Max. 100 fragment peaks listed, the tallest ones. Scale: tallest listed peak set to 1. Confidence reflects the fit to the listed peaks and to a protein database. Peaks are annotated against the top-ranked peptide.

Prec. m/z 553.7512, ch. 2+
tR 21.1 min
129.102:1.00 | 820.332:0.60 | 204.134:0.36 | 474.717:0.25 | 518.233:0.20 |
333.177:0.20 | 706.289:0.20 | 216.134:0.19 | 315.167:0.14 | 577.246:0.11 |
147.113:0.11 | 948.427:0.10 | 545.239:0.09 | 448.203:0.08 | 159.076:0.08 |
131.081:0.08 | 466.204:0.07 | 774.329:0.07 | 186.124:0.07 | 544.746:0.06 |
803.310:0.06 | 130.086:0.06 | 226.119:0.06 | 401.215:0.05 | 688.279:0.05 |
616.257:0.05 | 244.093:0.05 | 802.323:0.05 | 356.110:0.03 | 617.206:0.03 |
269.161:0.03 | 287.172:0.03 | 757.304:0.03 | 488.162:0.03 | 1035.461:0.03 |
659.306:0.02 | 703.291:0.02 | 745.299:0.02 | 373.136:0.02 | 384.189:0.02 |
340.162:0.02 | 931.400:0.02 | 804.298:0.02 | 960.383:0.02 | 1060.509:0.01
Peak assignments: 129.102 y1-H2O; 820.332 y7; 204.134 y2; 474.717 y8++; 518.233 y9++; 333.177 y3; 706.289 y6; 216.134 internal-SK; 315.167 y3-H2O; 577.246 y5; 147.113 y1; 948.427 y8; 545.239 precursor-NH3++; 448.203 y4; 159.076 b2; 131.081 a2; 466.204 y8-NH3++; 774.329 b7; 186.124 y2-H2O; 544.746 precursor-H2O++; 803.310 y7-NH3; 130.086 y1-NH3; 401.215 b4; 688.279 y6-H2O; 244.093 internal-NE; 802.323 y7-H2O; 269.161 b3-H2O; 287.172 b3; 757.304 b7-NH3; 488.162 internal-NEED; 1035.461 y9; 659.306 b6; 373.136 internal-NEE; 384.189 b4-NH3; 931.400 y8-NH3; 960.383 b9
Best hit: ASKNEEDEGK - firm
PTMs: none
Theoretical neutral mass: 1105.4887 Da
Precursor mass error: -0.8 ppm
Matched intensity: 95%
Bonds covered: 9 of 9
Organism: Homo sapiens
Precursor neutral mass: 1105.488 Da
Peptide ends: one end was not made by the enzyme
Order taken from the database: none

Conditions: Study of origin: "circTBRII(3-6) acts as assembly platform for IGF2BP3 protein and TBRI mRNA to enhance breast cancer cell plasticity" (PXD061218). Sample: Homo sapiens. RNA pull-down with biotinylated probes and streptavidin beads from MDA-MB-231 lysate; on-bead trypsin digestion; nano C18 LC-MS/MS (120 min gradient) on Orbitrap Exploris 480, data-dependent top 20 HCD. Sample details: strain: MDA-MB-231; material: cell lysate; extract: RNA pull-down with biotinylated antisense probe, on-bead tryptic digest. The protein sample was treated with trypsin for digestion. The mass spectrometer used was Orbitrap Exploris 480, with HCD as the fragmentation method.